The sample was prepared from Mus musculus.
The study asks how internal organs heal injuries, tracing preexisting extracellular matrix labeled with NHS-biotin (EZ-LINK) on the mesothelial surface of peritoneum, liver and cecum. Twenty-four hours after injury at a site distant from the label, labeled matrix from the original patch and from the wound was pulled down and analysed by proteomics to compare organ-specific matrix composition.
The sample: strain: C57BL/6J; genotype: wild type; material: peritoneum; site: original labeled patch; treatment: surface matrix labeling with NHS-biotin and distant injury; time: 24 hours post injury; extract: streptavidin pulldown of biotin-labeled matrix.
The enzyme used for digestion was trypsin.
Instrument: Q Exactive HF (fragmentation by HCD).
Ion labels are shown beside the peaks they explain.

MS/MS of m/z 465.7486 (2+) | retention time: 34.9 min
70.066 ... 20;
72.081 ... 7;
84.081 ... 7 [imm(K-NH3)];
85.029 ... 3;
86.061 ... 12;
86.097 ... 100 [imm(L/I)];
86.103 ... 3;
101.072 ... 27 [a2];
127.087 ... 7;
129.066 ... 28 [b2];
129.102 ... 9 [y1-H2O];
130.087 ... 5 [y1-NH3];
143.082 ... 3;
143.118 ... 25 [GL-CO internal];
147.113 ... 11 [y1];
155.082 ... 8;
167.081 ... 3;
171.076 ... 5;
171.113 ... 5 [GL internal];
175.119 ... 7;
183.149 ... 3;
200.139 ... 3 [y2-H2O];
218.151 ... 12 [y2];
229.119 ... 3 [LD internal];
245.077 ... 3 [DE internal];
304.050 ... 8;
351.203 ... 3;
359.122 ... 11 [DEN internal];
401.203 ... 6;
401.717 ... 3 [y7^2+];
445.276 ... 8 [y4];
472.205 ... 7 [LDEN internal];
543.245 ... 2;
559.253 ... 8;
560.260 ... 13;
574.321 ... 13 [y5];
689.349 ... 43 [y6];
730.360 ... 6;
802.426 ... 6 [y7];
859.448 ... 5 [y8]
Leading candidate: AGLDENIAK
Conf.: firm
Modifications: none
Chemical formula: C39H67N11O15
Monoisotopic mass: 929.4818 Da
Error: +0.9 ppm
Intensity explained: 72%
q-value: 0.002
Specificity: one end was not made by the enzyme